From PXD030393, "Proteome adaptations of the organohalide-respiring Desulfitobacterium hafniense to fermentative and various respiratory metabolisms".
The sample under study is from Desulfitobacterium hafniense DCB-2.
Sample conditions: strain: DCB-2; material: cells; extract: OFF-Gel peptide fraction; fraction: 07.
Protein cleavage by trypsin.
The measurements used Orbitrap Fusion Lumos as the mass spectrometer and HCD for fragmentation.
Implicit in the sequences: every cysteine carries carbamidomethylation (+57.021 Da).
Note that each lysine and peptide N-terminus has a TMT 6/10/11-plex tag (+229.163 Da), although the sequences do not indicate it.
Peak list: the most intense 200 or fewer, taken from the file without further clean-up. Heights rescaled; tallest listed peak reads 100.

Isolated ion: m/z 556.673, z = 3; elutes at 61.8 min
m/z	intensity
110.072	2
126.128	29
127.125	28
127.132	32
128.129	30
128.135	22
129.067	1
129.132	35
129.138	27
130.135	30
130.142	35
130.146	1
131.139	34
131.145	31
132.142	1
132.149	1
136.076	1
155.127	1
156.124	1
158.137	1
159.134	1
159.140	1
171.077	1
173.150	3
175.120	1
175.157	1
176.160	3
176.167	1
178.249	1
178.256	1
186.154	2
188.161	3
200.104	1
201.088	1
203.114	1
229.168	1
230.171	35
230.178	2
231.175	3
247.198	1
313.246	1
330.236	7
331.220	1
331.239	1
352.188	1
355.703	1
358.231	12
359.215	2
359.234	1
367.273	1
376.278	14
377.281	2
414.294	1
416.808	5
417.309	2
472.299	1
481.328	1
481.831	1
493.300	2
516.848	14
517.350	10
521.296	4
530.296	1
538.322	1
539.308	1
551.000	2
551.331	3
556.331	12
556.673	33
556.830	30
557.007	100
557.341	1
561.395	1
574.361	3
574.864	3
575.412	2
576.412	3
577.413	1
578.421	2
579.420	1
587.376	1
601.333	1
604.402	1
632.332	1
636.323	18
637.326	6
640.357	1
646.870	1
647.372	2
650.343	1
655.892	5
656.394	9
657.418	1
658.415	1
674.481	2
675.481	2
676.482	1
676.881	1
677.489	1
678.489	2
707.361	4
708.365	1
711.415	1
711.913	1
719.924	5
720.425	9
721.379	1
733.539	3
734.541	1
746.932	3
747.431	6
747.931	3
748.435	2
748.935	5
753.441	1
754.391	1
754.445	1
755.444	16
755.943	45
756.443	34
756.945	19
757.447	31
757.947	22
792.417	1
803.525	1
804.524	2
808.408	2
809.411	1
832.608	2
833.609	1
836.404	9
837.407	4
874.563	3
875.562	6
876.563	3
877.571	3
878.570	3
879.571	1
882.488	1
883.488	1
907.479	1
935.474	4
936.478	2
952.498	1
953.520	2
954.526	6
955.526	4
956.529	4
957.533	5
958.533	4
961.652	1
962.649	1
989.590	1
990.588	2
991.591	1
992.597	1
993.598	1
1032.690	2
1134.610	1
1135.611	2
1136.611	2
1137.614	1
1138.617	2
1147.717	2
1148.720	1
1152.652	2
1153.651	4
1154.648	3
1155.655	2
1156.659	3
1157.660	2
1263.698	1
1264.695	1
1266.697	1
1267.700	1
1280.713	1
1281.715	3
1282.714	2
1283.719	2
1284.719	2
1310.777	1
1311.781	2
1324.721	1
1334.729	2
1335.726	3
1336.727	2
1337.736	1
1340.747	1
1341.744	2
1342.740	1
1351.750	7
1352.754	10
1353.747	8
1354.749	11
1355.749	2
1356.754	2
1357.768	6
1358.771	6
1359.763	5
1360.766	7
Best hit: QYDAEVKK
ID confidence: 99%
Not ruled out: none
Calculated mass: 1666.9863 Da | Intensity explained: 49% | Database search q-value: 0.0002 | Protein match: Band 7 protein (Dhaf_3314, B8G2I2) | Location: 312-319 | Order taken from the database: none
Fragment annotation: 126.128 (reporter ion); 127.125 (reporter ion); 127.132 (reporter ion); 128.129 (reporter ion); 128.135 (reporter ion); 129.132 (reporter ion); 129.138 (reporter ion); 130.135 (reporter ion); 130.142 (reporter ion); 130.146 (reporter ion); 131.139 (reporter ion); 131.145 (reporter ion); 132.142 (reporter ion+i); 132.149 (reporter ion+i); 136.076 (imm Y); 230.171 (tag ion); 231.175 (tag ion+i); 330.236 (a1); 331.239 (a1+i); 358.231 (b1); 359.234 (b1+i); 367.273 (y2²⁺); 376.278 (y1); 377.281 (y1+i); 416.808 (y3²⁺); 417.309 (y3²⁺+i); 481.328 (y4²⁺); 481.831 (y4²⁺+i); 493.300 (a2); 516.848 (y5²⁺); 517.350 (y5²⁺+i); 521.296 (b2); 551.000 (precursor-NH3³⁺); 551.331 (precursor-NH3³⁺+i); 556.673 (precursor³⁺); 574.361 (y6²⁺); 574.864 (y6²⁺+i); 636.323 (b3); 637.326 (b3+i); 646.870 (b7²⁺); 655.892 (y7²⁺); 657.418 (internal-AEVK); 707.361 (b4); 708.365 (b4+i); 733.539 (y2); 734.541 (y2+i); 808.408 (a5); 809.411 (a5+i); 832.608 (y3); 833.609 (y3+i); 836.404 (b5); 837.407 (b5+i); 907.479 (a6); 935.474 (b6); 936.478 (b6+i); 961.652 (y4); 962.649 (y4+i); 1032.690 (y5); 1147.717 (y6); 1148.720 (y6+i); 1310.777 (y7); 1311.781 (y7+i)